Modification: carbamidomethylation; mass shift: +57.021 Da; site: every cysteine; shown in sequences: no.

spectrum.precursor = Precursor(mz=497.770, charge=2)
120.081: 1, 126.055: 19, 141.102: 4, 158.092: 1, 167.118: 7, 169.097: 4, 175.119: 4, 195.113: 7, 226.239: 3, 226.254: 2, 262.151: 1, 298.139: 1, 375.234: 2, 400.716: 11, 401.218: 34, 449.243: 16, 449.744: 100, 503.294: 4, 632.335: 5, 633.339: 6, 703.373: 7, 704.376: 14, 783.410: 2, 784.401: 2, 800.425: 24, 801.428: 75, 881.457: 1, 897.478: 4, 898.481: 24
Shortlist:
* PPPAEQLSR, 0.99
Share of listed intensity explained: 24%
Interpreted peaks:
158.09: y_1-NH3+
167.12: a_2+
175.12: y_1+
195.11: b_2+
262.15: y_2+
298.14: internal PAE
375.23: y_3+
400.72: y_7++
449.24: y_8++
503.29: y_4+
632.34: y_5+
703.37: y_6+
800.43: y_7+
897.48: y_8+

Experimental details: The sample originates from Homo sapiens. Proteins were cut into peptides with trypsin. The mass spectrometer used was Orbitrap Exploris 480, with HCD as the fragmentation method.